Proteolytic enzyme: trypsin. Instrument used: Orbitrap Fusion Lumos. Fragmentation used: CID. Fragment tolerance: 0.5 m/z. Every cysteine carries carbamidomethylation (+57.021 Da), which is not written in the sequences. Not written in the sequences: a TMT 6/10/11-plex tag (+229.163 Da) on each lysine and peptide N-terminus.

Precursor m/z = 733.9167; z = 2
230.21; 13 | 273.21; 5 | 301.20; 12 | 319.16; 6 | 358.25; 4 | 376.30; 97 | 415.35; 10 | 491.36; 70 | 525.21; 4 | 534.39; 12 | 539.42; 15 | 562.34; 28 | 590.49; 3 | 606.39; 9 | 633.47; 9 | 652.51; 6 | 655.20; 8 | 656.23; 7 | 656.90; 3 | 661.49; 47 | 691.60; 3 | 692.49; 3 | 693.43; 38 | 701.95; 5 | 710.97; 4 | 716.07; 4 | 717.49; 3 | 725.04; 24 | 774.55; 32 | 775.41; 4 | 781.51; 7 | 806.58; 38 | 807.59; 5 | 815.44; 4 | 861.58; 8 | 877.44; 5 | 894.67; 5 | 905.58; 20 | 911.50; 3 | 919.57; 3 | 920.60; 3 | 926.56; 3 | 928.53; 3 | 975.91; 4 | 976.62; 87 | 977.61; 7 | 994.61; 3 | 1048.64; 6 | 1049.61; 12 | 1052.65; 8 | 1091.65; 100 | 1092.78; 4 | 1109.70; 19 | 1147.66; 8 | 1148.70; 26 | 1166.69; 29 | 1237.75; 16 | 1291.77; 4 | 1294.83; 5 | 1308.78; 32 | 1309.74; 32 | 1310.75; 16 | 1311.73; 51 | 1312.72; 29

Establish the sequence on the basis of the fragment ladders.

Converting the precursor at m/z 733.9167 (2+) to neutral mass gives 1465.819 Da.

y ladder as read from the C-terminus, with water plus a proton (19.018) as the base:
y1 376.30: +357.28 = K(+229.16)
y2 491.36: +115.06 = D
y3 606.39: +115.03 = D
y4 693.43: +87.04 = S
y5 806.58: +113.15 = L/I
y6 905.58: +99.00 = V
y7 1052.65: +147.07 = F
y8 1109.70: +57.05 = G
y9 1166.69: +56.99 = G
Spacing between the final y ion and MH+: 300.14 = A with the terminal +229.16

Here is the b series, read from the N-terminus and starting from a proton (1.007):
b1 301.20: +300.19 = A with the terminal +229.16
b2 358.25: +57.05 = G
b3 415.35: +57.10 = G
b4 562.34: +146.99 = F
b5 661.49: +99.15 = V
b6 774.55: +113.06 = L/I
b7 861.58: +87.03 = S
b8 976.62: +115.04 = D
b9 1091.65: +115.03 = D
From the last b ion to the whole peptide (MH+, less water): 357.17 = K(+229.16)

The peptide matched here is AGGFVISDDK; its mass is calculated as 1465.818 Da. Note that the steps do not separate L from I.

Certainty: almost certain, 99%
Fragment assignments:
376.30  y1
491.36  y2
606.39  y3
693.43  y4
806.58  y5
905.58  y6
1052.65  y7
1109.70  y8
1166.69  y9
301.20  b1
358.25  b2
415.35  b3
562.34  b4
661.49  b5
774.55  b6
861.58  b7
976.62  b8
1091.65  b9
1148.70  y9-H2O
273.21  a1
534.39  a4
633.47  a5
725.04  precursor-H2O^2
775.41  b6+i
807.59  y5+i
977.61  b8+i
1092.78  b9+i